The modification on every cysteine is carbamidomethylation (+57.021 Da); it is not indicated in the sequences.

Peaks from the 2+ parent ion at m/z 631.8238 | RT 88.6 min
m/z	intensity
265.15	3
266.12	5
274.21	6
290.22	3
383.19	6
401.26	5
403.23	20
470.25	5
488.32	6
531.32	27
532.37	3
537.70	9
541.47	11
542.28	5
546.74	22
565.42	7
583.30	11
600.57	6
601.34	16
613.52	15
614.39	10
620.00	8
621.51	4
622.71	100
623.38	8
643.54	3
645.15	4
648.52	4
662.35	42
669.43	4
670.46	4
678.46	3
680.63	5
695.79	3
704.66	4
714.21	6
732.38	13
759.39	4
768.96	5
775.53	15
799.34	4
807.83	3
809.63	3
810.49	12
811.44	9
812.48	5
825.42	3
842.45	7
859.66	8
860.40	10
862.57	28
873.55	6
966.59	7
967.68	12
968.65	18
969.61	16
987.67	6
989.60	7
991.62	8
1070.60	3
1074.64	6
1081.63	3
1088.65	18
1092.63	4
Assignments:
* 622.71 = precursor-H2O++
* 662.35 = y5
* 862.57 = y7
* 531.32 = y4
* 546.74 = y9++
* 403.23 = y3
* 1088.65 = b10
* 601.34 = b6
* 775.53 = y6
* 732.38 = b7
* 583.30 = b6-H2O
* 860.40 = b8
* 991.62 = y8
* 989.60 = b9
* 842.45 = b8-H2O
* 274.21 = y2
* 488.32 = b5
* 1074.64 = y9-H2O
* 383.19 = b4-H2O
* 470.25 = b5-H2O
* 401.26 = b4
* 1092.63 = y9
* 1070.60 = b10-H2O
* 532.37 = y4 iso1
Top candidate: GLTESLMQEVR
ID confidence: very strong, 99%
Modifications: none
Monoisotopic mass: 1261.6336 Da
Explained intensity: 60%
Protein match: Uncharacterized oxidoreductase YoxD (yoxD, P14802)
Organism: Bacillus subtilis
Order taken from the database: G1-L2

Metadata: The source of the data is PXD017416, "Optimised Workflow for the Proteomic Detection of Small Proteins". The biological source of the sample is Bacillus subtilis subsp. subtilis str. 168. Experimental condition: strain: 168 trp+; material: cells; extract: trypsin digest; method: LTQ Orbitrap Elite, CID. Digested with trypsin. Fragmentation used: CID. Fragment m/z values are accurate only to about 0.5.